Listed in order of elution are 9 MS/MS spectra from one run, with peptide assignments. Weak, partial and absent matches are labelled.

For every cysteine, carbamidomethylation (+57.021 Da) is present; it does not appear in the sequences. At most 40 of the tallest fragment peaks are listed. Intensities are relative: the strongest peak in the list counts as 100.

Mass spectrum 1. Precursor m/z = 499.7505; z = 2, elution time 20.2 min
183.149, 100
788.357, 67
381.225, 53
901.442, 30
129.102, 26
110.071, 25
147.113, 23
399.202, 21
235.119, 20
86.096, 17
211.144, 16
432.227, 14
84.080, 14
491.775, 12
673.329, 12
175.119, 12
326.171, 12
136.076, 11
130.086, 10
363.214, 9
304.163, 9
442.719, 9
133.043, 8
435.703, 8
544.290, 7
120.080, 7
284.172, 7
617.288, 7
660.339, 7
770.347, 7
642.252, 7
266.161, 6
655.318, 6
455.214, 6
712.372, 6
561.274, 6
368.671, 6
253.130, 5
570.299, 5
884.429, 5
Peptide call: no reliable match

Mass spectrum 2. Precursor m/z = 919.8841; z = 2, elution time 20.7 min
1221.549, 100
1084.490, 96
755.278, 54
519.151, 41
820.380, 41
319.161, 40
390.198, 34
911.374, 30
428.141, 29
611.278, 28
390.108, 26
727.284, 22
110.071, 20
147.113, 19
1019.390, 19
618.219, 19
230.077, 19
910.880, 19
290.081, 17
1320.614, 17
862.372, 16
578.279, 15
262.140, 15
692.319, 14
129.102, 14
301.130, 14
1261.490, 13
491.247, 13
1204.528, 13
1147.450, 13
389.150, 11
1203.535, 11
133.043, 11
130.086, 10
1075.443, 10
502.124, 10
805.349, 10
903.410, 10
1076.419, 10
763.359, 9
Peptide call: not identified

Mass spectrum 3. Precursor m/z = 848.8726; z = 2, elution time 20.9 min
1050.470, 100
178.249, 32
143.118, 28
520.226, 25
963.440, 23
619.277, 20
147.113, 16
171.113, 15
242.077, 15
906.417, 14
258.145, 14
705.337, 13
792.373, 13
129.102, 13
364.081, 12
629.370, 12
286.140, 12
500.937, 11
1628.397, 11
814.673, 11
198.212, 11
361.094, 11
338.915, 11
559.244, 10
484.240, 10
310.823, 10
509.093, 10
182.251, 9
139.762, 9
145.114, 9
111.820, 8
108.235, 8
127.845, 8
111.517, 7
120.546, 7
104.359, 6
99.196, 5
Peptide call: no peptide assigned

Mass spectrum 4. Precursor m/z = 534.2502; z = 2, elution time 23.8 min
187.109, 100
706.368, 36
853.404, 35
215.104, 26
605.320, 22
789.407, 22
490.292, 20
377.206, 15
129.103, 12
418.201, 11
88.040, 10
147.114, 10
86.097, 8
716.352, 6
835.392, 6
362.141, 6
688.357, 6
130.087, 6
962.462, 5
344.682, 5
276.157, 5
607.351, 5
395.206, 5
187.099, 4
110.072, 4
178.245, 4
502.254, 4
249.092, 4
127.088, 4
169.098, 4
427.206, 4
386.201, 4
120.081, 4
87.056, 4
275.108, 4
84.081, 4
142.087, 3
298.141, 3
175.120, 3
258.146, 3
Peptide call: no peptide assigned

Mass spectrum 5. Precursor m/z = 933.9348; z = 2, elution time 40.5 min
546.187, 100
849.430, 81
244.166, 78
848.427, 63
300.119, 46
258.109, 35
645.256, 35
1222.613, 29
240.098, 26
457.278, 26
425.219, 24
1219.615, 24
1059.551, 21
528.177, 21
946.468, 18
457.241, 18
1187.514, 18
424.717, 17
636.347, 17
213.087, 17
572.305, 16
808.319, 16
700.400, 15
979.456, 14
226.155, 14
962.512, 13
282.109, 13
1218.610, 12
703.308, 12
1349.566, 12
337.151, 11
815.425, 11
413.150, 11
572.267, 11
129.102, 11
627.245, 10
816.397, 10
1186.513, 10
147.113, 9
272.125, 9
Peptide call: unassigned

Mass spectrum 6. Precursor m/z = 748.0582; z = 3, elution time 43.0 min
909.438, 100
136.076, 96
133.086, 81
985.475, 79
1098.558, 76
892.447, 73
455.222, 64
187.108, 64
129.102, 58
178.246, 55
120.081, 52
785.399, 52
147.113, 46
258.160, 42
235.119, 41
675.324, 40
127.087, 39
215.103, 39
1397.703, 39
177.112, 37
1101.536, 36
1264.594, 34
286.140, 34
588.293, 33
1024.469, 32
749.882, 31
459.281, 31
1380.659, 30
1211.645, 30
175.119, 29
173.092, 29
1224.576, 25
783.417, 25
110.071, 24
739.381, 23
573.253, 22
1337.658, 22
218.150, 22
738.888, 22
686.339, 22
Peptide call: none found
Part of the spectrum fits: VWAGNARPEYLEYVITVDPHSPNMAR (4+), giving y(1) at 175.119 | y(5) at 588.293 | y(6) at 675.324 | y(8) at 909.438 | y(9) at 1024.469 | y(11) at 1224.576 | y(12) at 1337.658

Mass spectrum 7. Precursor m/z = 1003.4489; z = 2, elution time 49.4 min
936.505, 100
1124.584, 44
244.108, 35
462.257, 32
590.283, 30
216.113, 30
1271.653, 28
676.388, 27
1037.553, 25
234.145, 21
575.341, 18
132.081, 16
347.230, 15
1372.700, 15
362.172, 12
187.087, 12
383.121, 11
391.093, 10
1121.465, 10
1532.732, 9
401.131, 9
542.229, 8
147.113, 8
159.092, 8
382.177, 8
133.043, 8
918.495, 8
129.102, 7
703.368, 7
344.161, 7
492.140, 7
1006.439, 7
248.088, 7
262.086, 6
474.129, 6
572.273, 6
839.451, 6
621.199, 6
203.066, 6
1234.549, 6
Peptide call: not identified

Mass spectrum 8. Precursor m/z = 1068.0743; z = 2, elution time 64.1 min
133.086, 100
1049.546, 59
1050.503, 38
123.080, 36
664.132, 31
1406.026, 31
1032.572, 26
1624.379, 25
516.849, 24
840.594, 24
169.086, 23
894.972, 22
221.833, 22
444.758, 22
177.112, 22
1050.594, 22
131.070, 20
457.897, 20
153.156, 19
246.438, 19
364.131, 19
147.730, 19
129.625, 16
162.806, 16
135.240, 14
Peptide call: unassigned

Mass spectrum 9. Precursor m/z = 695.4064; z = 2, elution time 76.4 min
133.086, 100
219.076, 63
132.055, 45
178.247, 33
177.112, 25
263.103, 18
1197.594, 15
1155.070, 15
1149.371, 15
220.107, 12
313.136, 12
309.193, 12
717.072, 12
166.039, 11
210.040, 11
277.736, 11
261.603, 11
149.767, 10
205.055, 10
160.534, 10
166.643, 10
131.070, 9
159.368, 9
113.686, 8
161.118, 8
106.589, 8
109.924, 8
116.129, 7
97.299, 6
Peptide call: unknown

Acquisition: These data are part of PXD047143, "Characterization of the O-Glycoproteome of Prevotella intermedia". Sample source (organism): Prevotella intermedia ATCC 25611 = DSM 20706. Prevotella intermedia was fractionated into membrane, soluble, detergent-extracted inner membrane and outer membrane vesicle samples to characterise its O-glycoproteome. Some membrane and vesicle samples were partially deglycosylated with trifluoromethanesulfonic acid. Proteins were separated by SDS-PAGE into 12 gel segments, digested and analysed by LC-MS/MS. Experimental condition: strain: ATCC 25611. The digesting enzyme was trypsin. MS/MS acquired on Orbitrap Fusion Lumos.